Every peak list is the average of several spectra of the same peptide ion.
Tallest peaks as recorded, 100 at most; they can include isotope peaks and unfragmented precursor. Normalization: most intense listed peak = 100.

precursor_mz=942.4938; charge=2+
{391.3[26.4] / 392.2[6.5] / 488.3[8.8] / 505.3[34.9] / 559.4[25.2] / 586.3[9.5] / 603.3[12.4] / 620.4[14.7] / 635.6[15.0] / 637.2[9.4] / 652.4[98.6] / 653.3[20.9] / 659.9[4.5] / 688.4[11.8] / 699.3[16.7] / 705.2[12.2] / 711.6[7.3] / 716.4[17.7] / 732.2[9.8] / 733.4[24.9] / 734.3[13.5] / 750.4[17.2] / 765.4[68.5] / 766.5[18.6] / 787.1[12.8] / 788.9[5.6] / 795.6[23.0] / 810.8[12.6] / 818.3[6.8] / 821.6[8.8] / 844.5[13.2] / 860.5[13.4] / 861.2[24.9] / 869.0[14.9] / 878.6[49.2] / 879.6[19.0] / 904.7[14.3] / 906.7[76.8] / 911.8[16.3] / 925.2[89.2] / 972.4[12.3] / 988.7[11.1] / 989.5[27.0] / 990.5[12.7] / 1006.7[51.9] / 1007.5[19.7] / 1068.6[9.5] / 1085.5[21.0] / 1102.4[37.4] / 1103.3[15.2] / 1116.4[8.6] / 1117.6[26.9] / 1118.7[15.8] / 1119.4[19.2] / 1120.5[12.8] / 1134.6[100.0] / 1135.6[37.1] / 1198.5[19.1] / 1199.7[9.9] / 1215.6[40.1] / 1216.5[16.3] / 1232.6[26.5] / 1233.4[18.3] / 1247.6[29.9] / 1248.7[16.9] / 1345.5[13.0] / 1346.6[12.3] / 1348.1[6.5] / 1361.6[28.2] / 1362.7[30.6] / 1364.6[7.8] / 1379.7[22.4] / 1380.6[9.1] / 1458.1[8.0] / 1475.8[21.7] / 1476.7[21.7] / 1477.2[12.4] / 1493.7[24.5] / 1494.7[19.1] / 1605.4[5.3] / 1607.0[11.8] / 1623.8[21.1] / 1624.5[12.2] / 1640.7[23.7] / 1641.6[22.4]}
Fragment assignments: 391.3 is y3; 488.3 is y4-NH3; 505.3 is y4; 637.2 is b5; 652.4 is y5; 653.3 is y5 13C; 732.2 is b6-H2O; 733.4 is b6-NH3; 734.3 is b6-NH3 13C; 750.4 is b6; 765.4 is y6; 766.5 is y6 13C; 795.6 is y13^2+; 869.0 is y14^2+; 878.6 is y7; 879.6 is y7 13C; 989.5 is b8-NH3 or y8-NH3; 1006.7 is y8; 1117.6 is y9-NH3; 1118.7 is y9-NH3 13C; 1119.4 is b9; 1120.5 is b9 13C; 1134.6 is y9; 1135.6 is y9 13C; 1215.6 is b10-NH3; 1216.5 is b10-NH3 13C; 1232.6 is b10; 1233.4 is b10 13C; 1247.6 is y10; 1248.7 is y10 13C; 1361.6 is y11 or b11-H2O; 1362.7 is b11-NH3; 1379.7 is b11; 1380.6 is b11 13C; 1475.8 is y12; 1493.7 is b12; 1494.7 is b12 13C; 1623.8 is b13-NH3; 1640.7 is b13; 1641.6 is b13 13C
Proposed peptide: FFNNNIQQLLFNFPK - secure, 99%
Modified residues: none
Molecular formula: C91H130N22O22
Calculated mass: 1882.9730 Da
Cleavages seen: 12 of 14
Protein's organism: Schizosaccharomyces pombe

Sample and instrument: The sample comes from Schizosaccharomyces pombe. The fragments were produced by CID. Fragments were measured at unit resolution, so match them within 0.5 m/z.